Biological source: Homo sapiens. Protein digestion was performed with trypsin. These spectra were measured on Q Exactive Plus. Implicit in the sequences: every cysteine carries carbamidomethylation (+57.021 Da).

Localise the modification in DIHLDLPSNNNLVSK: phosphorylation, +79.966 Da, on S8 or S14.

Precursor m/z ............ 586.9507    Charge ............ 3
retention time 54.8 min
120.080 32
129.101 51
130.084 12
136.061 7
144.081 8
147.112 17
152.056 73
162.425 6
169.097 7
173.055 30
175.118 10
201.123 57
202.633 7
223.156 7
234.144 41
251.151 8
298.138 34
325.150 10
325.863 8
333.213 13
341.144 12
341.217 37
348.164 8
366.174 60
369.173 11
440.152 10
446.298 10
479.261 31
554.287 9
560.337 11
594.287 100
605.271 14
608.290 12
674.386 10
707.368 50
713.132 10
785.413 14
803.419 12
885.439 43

The modification lies on S8, hence DIHLDLPS[+79.9663]NNNLVSK. y2+ at 234.144, y3+ at 333.213 and y5+ at 560.337 can be explained by S8 but not by S14.

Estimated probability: 99%
Peak identities: {"y1+": 147.112, "y2+": 234.144, "y3+": 333.213, "y4+": 446.298, "y5+": 560.337, "y6+": 674.386, "b3+": 366.174, "b4+": 479.261, "b5+": 594.287, "b6+": 707.368, "y1-H2O+": 129.101, "y1-NH3+": 130.084, "b3-H2O+": 348.164, "b11-H3PO4++": 608.290, "a2+": 201.123, "parent-H3PO4+++": 554.287, "internal-IH-CO": 223.156, "internal-IH": 251.151}